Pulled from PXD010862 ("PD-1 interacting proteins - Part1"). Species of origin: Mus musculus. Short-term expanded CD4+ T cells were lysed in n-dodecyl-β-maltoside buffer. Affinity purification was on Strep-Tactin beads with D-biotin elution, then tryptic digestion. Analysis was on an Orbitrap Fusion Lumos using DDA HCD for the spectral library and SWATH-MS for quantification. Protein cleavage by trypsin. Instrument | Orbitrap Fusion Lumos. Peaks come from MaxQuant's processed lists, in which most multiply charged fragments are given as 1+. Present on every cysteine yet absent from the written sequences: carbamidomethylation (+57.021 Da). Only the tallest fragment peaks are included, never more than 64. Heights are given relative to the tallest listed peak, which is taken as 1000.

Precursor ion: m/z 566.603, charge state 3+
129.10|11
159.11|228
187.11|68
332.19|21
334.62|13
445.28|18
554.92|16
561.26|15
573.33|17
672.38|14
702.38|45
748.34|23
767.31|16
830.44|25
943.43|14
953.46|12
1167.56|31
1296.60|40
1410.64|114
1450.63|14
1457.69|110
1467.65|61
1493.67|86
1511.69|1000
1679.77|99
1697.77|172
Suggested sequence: SVTNEDVTQEQLGGAK + a sodium ion in place of a proton (+21.982 Da) (site open)
Match confidence: strong, 90%
Protein: Propionyl-CoA carboxylase beta chain, mitochondrial (Pccb, Q99MN9); Residues: 235-250; Organism: Mus musculus; Precursor neutral mass: 1696.787 Da
Assigned peaks:
1511.69: y14
159.11: a2
1410.64: y13
1493.67: y14-H2O
187.11: b2
702.38: y7
1296.60: y12
1167.56: y11
830.44: y8
332.19: y4
445.28: y5
573.33: y6
767.31: b7
129.10: y1-H2O